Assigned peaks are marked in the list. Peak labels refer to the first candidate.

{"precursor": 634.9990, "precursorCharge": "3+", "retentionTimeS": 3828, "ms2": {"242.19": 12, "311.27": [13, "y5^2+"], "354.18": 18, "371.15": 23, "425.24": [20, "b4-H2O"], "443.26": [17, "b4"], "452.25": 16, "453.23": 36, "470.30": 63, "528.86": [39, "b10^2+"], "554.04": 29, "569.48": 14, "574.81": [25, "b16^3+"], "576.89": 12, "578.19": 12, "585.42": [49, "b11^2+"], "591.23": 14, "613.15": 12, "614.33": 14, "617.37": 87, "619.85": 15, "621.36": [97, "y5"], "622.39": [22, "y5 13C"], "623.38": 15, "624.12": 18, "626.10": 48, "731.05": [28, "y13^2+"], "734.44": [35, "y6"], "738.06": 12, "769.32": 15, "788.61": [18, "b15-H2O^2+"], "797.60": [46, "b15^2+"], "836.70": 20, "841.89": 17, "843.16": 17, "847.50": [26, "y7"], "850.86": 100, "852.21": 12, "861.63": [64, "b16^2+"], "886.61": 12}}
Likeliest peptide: GKQEPGENSEILPTLKY
Estimated confidence: 0.90
Chemical formula: C84H135N21O29; Monoisotopic mass: 1901.9735 Da; Protein's organism: Homo sapiens; Neutral mass: 1901.975 Da

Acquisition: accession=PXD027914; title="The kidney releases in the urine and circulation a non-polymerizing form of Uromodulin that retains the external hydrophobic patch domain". Taxon: Homo sapiens. Conditions of this sample: method: Orbitrap Fusion Lumos, chymotrypsin digest, CID. Digest: chymotrypsin. MS2 fragmentation method: CID. Fragment masses are of low resolution, good to about 0.5 m/z.